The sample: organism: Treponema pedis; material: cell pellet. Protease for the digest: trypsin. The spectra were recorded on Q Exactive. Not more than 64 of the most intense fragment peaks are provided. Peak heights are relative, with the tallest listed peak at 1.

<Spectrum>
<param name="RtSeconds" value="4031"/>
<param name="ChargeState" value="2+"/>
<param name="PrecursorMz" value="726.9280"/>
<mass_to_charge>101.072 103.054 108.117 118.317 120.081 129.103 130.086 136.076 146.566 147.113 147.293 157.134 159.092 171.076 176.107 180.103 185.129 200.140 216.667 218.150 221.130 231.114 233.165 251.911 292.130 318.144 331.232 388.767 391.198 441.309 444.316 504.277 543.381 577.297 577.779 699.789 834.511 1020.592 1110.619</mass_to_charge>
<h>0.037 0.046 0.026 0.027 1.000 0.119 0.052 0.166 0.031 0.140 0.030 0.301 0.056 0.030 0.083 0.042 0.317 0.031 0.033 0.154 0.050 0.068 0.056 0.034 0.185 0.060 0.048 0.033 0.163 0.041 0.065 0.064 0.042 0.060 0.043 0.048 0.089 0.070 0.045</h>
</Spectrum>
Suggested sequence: ALFTSVYQVLIAK, 0.99
Bond coverage: 8 of 12
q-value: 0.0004
Source protein: Lysine--tRNA ligase (lysK, S6A0Z2)
Position in protein: 491-503
Precursor neutral mass: 1451.841 Da
Explained peaks: 147.113 y1; 218.150 y2; 331.232 y3; 444.316 y4; 543.381 y5; 834.511 y7; 1020.592 y9; 185.129 b2; 129.103 y1-H2O; 130.086 y1-NH3; 200.140 y2-H2O; 157.134 a2; 292.130 internal YQ; 391.198 internal VYQ; 504.277 internal YQVL; 101.072 imm. Q; 120.081 imm. F; 136.076 imm. Y